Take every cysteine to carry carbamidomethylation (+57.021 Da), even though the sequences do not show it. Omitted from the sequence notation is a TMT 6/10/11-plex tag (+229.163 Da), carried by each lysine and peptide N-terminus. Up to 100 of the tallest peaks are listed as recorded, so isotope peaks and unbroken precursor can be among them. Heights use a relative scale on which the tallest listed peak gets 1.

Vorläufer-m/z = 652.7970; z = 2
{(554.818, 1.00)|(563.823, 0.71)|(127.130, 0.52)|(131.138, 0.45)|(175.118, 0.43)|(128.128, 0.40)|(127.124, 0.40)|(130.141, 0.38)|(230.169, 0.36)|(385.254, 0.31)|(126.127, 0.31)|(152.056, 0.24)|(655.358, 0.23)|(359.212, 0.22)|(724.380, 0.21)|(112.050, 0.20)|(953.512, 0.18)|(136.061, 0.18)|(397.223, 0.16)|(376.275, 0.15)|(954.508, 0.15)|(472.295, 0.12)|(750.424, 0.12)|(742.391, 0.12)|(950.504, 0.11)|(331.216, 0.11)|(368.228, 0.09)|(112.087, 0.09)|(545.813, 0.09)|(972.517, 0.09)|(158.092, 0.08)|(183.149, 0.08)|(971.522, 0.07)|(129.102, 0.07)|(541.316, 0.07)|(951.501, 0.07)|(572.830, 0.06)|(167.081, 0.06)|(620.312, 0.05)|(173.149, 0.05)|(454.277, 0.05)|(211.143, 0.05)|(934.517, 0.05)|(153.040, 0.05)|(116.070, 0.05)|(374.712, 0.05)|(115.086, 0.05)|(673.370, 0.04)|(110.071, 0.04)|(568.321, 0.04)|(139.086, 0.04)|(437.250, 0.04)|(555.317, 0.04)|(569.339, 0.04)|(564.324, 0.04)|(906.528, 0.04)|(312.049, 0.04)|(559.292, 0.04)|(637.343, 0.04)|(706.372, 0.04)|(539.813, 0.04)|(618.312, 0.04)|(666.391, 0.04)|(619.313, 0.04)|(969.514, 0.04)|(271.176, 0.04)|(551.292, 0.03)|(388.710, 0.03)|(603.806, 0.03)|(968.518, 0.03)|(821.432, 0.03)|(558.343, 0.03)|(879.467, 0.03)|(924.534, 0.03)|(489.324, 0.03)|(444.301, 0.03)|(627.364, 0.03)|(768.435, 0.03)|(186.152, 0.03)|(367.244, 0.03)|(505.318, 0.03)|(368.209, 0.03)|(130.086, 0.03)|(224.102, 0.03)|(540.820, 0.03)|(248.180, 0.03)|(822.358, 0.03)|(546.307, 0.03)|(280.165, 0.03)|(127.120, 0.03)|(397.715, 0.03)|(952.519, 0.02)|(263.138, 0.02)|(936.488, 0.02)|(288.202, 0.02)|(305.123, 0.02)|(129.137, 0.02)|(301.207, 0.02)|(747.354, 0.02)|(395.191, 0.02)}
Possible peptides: {"ELS[Phospho]NS[Phospho]PLR": "confident, 99%"}
Modifications: phosphorylation on S3 and phosphorylation on S5
Matched intensity: 45%
Backbone bonds with an ion: 5 of 7
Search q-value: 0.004
Interpreted peaks: 175.118 is y1, 288.202 is y2, 385.254 is y3, 359.212 is b1, 472.295 is b2, 158.092 is y1-NH3, 271.176 is y2-NH3, 367.244 is y3-H2O, 368.228 is y3-NH3, 454.277 is y4-H3PO4, 568.321 is y5-H3PO4, 541.316 is b3-H3PO4, 655.358 is b4-H3PO4, 822.358 is b5-H3PO4, 331.216 is a1, 444.301 is a2, 603.806 is prec-H3PO4 2+, 112.087 is imm(R-NH3), 230.169 is tag ion, 126.127 is tag reporter, 127.120 is tag reporter, 127.124 is tag reporter, 127.130 is tag reporter, 128.128 is tag reporter, 129.137 is tag reporter, 130.141 is tag reporter, 131.138 is tag reporter

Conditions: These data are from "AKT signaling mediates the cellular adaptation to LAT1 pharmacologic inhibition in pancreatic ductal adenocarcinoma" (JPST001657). Sample origin: Homo sapiens. The study asks how pancreatic cancer cells adapt to pharmacologic inhibition of the amino acid transporter LAT1. MIA PaCa-2 cells were treated with the LAT1 inhibitor JPH203, and a second experiment combined it with the AKT inhibitor MK-2206. Each experiment is one TMT-multiplexed set: the phosphoproteomics set was enriched by IMAC and run as several fractions, and the combination set was run as two runs. Proteolytic enzyme: trypsin. The mass spectrometer was Q Exactive.